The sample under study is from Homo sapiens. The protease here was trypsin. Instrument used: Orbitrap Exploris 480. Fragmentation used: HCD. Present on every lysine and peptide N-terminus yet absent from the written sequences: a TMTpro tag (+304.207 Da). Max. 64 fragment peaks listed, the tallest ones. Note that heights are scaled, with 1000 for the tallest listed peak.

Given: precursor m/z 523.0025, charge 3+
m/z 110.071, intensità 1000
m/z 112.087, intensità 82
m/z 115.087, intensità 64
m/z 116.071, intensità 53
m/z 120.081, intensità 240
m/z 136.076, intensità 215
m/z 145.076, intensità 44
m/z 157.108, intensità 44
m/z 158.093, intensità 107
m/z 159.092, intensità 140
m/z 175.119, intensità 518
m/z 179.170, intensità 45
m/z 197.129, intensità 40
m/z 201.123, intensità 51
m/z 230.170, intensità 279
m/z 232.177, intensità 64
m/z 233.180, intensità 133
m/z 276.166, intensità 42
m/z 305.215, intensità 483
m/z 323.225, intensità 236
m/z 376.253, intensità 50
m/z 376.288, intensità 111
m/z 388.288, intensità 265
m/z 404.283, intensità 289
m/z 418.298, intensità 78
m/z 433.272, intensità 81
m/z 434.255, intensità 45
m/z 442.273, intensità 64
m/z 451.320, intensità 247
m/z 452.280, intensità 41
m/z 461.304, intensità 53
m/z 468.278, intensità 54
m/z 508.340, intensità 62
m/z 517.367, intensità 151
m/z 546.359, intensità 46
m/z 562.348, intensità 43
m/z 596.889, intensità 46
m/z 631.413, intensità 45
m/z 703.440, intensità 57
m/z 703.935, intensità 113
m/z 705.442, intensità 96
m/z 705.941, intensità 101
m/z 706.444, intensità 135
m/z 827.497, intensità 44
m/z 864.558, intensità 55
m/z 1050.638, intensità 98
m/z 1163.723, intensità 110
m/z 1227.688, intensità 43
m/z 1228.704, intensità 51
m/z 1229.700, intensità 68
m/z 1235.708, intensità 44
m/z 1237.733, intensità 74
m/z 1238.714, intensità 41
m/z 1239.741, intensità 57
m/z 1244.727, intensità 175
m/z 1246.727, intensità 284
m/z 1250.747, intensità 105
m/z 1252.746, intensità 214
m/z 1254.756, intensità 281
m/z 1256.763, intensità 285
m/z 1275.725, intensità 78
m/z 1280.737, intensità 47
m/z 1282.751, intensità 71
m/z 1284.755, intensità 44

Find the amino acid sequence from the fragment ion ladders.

The precursor ion (m/z 523.0025, charge 3+) has a neutral mass of 1565.986 Da.

Start at 19.018 (water plus a proton) and follow the y series from the C-terminus:
y1 175.119: +156.101 = R
y2 276.166: +101.047 = T
y(n) 864.558: +588.392 = a gap (could be K(+304.21) + R, in either order)
y(n) 1050.638: +186.080 = W
y(n) 1163.723: +113.085 = L/I
Last y ion to MH+: 403.27 = V with the terminal +304.21

Here is the b series, read from the N-terminus and starting from a proton (1.007):
b1 404.283: +403.276 = V with the terminal +304.21
b2 517.367: +113.084 = L/I
b3 703.440: +186.073 = W

Reading, N- to C-terminus: VLW<588.392>TR (unresolved stretches are given as masses). L = Leu or Ile.

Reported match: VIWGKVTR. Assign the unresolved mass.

GK[TMTpro]V weighs 588.392, for the gap of 588.392.
Total: 1565.990 Da calculated, 1565.986 Da from the precursor.

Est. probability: 99%
Ion assignments:
y(1) +R: 175.119
y(2) +T: 276.166
y(5) +GKV: 864.558
y(6) +W: 1050.638
y(7) +I: 1163.723
b(1) +V: 404.283
b(2) +I: 517.367
b(3) +W: 703.440
b(5)++ +GK: 596.889
y(1)-H2O: 157.108
y(1)-NH3: 158.093
a(1): 376.288
imm. R-NH3: 112.087
imm. W: 159.092
cleaved tag: 305.215